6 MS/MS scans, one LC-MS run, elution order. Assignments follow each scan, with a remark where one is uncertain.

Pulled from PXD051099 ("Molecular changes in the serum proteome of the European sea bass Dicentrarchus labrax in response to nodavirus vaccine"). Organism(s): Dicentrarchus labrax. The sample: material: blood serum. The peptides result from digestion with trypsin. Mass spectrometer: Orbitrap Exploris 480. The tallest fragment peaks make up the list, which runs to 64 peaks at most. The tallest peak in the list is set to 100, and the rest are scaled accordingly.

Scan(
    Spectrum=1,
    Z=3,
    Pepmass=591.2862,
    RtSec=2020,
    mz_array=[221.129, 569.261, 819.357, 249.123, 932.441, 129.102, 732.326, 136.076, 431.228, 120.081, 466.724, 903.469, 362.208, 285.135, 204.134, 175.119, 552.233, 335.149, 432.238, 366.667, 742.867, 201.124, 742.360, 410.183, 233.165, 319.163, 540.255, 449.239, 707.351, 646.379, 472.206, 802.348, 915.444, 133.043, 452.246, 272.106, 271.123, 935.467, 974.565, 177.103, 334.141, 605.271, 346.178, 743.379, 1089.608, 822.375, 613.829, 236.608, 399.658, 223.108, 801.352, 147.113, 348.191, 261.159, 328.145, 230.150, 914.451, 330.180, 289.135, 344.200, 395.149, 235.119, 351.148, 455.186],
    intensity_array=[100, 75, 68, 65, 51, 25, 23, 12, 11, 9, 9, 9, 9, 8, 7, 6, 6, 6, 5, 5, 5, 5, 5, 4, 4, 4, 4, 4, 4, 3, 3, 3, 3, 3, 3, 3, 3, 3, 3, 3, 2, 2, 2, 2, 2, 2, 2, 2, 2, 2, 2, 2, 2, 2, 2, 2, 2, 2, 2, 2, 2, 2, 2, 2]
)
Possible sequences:
* C[Carbamidomethyl]KPC[Carbamidomethyl]HN[Deamidated]GGTLTLLDGK (good, 85%)
Peaks accounted for:
y1-H2O+ 129.102
y2+ 204.134
y4+ 432.238
y14++ isotope 742.867
y14++ 742.360
y3+ 319.163
y6+ 646.379
a1+ 133.043
b2-NH3+ 272.106
b2-H2O+ 271.123
y10+ 974.565
b11-H2O++ 605.271
y12++ 613.829
b6++ 399.658
y1+ 147.113
b2+ 289.135

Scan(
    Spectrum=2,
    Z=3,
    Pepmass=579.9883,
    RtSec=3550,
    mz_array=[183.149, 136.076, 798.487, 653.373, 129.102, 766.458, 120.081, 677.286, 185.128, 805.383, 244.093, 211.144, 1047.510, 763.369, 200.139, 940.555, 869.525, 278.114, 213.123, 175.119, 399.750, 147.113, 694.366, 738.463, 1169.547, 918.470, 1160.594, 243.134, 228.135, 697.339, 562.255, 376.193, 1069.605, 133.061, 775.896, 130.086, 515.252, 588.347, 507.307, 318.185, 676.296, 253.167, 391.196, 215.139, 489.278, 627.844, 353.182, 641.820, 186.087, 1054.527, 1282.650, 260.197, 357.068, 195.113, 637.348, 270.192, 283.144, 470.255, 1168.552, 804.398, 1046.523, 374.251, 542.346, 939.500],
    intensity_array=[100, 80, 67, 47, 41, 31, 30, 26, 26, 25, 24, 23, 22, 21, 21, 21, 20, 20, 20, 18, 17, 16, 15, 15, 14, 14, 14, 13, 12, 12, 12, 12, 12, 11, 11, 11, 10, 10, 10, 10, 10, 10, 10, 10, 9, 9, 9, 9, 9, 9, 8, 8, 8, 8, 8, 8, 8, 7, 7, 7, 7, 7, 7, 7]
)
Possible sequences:
* [Acetyl]-VATGLGQEAAPLVDKAR (good, 85%)
Peaks accounted for:
y7+ 798.487
a2+ 185.128
y9+ 940.555
y8+ 869.525
b2+ 213.123
y1+ 175.119
y7++ 399.750
int(GLG) 228.135
y10+ 1069.605
y5+ 588.347
y4+ 489.278
y12++ 627.844
b4-H2O+ 353.182
b2-H2O+ 195.113
y3+ 374.251

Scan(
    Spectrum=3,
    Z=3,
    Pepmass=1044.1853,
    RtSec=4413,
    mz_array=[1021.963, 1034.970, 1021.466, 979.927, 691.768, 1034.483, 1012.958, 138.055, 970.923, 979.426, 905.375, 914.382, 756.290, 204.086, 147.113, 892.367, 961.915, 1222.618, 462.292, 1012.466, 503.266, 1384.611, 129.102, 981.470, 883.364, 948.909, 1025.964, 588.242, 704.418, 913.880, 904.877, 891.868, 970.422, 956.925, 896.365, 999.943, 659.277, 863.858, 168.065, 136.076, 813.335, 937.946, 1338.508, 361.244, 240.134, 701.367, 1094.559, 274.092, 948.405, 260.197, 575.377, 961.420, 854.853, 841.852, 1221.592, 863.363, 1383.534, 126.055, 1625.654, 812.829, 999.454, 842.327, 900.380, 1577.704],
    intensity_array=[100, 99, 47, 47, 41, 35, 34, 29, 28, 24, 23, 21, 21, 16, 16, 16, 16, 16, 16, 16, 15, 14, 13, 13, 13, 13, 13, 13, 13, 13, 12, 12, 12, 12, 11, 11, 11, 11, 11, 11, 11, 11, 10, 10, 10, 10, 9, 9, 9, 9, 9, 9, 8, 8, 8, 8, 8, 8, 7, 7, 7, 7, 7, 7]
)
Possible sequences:
* IHQQ[Deamidated]MSVGVLQPAAVSVYEYNNPTPC[Carbamidomethyl]VK (speculative, 35%)
* IHQ[Deamidated]QMSVGVLQPAAVSVYEYNNPTPC[Carbamidomethyl]VK (speculative, 30%)
Peaks accounted for (first sequence):
y1+ 147.113
b11+ 1222.618
y4+ 503.266
y11+ 1384.611
y1-H2O+ 129.102
b9+ 981.470
immonium Y 136.076
y6+ 701.367
b10+ 1094.559

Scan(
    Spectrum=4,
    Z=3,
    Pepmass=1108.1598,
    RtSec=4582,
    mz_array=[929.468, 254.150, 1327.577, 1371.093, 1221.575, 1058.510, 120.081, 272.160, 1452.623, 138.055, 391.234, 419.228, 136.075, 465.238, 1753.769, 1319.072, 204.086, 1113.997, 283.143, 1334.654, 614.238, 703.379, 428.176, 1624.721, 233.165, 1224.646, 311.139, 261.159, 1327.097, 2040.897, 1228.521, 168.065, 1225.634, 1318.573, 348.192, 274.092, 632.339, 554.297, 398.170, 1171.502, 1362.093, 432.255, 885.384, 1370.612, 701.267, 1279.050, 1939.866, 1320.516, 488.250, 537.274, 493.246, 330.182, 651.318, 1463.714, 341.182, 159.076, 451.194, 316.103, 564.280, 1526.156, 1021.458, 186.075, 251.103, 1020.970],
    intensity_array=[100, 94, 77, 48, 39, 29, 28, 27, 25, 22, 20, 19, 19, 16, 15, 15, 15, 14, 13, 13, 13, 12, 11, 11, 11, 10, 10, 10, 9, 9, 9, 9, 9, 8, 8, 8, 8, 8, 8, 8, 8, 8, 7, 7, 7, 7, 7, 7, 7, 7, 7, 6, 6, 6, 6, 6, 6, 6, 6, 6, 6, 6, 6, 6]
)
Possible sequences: unknown

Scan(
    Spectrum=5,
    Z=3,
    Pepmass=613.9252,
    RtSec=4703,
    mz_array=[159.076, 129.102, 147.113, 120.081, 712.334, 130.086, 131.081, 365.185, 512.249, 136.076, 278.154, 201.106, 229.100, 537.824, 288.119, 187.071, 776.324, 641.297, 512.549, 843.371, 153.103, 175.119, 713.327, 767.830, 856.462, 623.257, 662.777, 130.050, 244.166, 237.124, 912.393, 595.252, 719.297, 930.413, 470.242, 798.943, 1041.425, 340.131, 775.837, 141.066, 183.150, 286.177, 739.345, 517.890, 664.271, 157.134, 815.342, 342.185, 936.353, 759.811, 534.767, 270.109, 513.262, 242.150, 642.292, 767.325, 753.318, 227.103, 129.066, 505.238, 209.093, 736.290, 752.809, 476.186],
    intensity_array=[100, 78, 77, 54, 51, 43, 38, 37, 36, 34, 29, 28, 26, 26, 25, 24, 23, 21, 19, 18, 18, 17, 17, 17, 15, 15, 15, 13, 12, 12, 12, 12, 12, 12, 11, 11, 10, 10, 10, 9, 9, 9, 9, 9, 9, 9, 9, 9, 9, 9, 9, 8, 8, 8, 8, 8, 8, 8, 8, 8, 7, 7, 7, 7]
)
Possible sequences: not identified

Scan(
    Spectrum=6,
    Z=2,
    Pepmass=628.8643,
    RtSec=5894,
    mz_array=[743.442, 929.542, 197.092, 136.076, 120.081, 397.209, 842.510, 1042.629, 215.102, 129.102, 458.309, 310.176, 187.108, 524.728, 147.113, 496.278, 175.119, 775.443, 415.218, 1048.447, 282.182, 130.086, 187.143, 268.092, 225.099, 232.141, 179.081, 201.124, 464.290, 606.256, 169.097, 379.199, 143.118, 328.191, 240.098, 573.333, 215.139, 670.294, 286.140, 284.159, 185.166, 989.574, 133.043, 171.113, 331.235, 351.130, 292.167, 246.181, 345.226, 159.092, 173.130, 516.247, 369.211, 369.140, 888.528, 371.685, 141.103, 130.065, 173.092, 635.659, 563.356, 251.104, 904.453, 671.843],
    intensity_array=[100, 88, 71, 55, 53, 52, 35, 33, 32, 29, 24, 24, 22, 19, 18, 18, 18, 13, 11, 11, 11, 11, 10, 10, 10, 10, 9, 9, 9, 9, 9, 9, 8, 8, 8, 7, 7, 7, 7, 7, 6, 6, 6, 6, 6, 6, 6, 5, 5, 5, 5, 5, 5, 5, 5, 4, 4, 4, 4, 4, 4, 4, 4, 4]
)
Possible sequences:
* [Acetyl]-ATLSVLGDILGR (good, 90%)
Peaks accounted for:
y7+ 743.442
y9+ 929.542
b2-H2O+ 197.092
b4-H2O+ 397.209
y8+ 842.510
y10+ 1042.629
b2+ 215.102
y4+ 458.309
b3-H2O+ 310.176
a2+ 187.108
b5-H2O+ 496.278
y1+ 175.119
b4+ 415.218
int(TL-CO) 187.143
y2+ 232.141
int(LS) 201.124
int(LG-CO) 143.118
b3+ 328.191
y5+ 573.333
int(TL) 215.139
int(LGD) 286.140
int(LG) 171.113
y3+ 345.226
int(LS-CO) 173.130